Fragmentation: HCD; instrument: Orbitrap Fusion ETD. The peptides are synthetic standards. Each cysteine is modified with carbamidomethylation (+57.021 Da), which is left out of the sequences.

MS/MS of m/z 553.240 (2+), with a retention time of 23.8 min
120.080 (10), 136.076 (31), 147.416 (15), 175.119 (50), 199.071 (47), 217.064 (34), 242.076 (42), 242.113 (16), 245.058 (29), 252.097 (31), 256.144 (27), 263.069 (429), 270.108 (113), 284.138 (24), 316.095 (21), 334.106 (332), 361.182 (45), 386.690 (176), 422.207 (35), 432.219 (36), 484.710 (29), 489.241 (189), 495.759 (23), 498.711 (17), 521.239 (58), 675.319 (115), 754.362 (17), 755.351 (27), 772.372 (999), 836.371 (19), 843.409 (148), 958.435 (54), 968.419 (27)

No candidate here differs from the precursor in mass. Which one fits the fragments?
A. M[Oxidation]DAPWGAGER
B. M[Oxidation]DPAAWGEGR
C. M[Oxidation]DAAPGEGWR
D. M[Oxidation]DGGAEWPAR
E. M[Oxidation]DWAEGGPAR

Choose A, M[Oxidation]DAPWGAGER.

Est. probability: 99%
Peak annotations: y1 = 175.12, b2-CH4SO = 199.07, b2-H2O = 245.06, int PW-CO = 256.14, b2 = 263.07, b3-CH4SO = 270.11, int PW = 284.14, b3-H2O = 316.10, b3 = 334.11, y3 = 361.18, y7++ = 386.69, y8++ = 422.21, y4 = 432.22, y5 = 489.24, prec-CH4SO++ = 521.24, y6 = 675.32, y7-H2O = 754.36, y7-NH3 = 755.35, y7 = 772.37, y8 = 843.41, y9 = 958.44